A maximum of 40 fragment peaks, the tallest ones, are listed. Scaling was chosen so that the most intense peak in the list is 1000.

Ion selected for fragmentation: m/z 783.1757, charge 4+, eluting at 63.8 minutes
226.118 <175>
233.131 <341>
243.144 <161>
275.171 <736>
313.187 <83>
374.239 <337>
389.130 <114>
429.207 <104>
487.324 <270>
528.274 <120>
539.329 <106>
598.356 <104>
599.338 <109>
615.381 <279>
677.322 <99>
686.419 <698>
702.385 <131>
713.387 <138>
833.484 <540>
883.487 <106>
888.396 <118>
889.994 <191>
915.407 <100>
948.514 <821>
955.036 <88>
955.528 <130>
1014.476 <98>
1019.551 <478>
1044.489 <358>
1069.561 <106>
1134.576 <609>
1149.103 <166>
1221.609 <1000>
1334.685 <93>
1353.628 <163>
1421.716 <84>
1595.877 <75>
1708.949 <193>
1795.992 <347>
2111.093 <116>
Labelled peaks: 275.171 y3, 374.239 y4, 487.324 y5, 615.381 y6, 686.419 y7, 833.484 y8, 948.514 y9, 1019.551 y10, 1134.576 y11, 1221.609 y12, 1334.685 y13, 1421.716 y14, 243.144 b2, 429.207 b4, 528.274 b5, 713.387 b7, 883.487 b9, 1069.561 b11, 599.338 b12^2, 1595.877 b16, 1708.949 b17, 1795.992 b18, 955.036 b19^2, 2111.093 b21, 1149.103 b23^2, 598.356 y6-NH3, 226.118 b2-NH3, 889.994 b18-NH3^2, 313.187 internal AQL, 389.130 internal SDAD
Sequences that fit:
- NKGEVGKGLGEKPTVTLSLSDADFAQLVAGK (confidence 99%)
Modified residues: none; Molecular formula: C137H229N37O46; Theoretical neutral mass: 3128.6717 Da; Precursor mass error: +0.6 ppm; Share of listed intensity explained: 84%; From protein: SCP2 domain-containing protein (SMACR_06565, A0A8S8ZZZ9); Observed mass: 3128.674 Da

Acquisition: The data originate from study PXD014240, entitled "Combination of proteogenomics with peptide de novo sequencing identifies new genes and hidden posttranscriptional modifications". The biological source of the sample is Sordaria macrospora. Sample conditions: strain: R19027 (wild type); genotype: wild type; genome: PRJNA391581; material: mycelium; time: 7 days; medium: BMM liquid medium; method: trypsin digestion, pH 8. Proteolysis was carried out with trypsin.